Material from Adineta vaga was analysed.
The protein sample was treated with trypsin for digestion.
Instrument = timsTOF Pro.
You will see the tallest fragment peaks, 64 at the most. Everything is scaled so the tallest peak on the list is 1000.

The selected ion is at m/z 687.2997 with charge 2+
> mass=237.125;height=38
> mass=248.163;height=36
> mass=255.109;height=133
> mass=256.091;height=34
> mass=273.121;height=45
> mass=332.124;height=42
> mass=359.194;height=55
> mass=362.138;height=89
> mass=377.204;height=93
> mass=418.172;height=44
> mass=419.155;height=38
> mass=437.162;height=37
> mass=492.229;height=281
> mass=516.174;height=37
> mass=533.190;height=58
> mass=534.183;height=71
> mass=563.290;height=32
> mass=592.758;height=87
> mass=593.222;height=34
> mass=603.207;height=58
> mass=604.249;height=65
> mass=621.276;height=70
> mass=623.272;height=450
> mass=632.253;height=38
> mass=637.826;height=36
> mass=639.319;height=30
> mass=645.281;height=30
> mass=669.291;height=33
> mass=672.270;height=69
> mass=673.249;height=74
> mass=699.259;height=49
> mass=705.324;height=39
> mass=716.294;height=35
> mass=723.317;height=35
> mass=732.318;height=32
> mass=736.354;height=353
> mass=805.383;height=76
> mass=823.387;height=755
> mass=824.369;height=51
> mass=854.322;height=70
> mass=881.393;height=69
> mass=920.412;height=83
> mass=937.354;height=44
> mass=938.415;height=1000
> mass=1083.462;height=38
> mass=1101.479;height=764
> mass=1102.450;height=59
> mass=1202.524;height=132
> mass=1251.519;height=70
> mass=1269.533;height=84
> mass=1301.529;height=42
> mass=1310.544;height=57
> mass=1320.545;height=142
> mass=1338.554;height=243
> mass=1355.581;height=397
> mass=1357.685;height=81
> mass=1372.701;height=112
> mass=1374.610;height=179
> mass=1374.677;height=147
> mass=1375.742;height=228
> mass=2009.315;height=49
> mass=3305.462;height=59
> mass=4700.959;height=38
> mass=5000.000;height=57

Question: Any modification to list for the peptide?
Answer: Modifications to report: none.

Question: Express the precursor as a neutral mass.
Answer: 1372.585 Da, where the mass equals 2 times (m/z − 1.00728).

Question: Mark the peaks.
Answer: 248.163: y2; 377.204: y3; 492.229: y4; 623.272: y5; 736.354: y6; 823.387: y7; 938.415: y8; 1101.479: y9; 1202.524: y10; 273.121: b3; 359.194: y3-H2O; 805.383: y7-H2O; 920.412: y8-H2O; 1083.462: y9-H2O; 592.758: y10-H2O^2; 621.276: y11-H2O^2; 255.109: b3-H2O; 256.091: b3-NH3; 418.172: b4-H2O; 419.155: b4-NH3; 534.183: b5-NH3

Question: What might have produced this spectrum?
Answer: NGTYDSLMDETK (99%)

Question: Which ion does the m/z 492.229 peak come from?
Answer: That peak, m/z 492.229, is y4: the last 4 residues (DETK), charge 1+.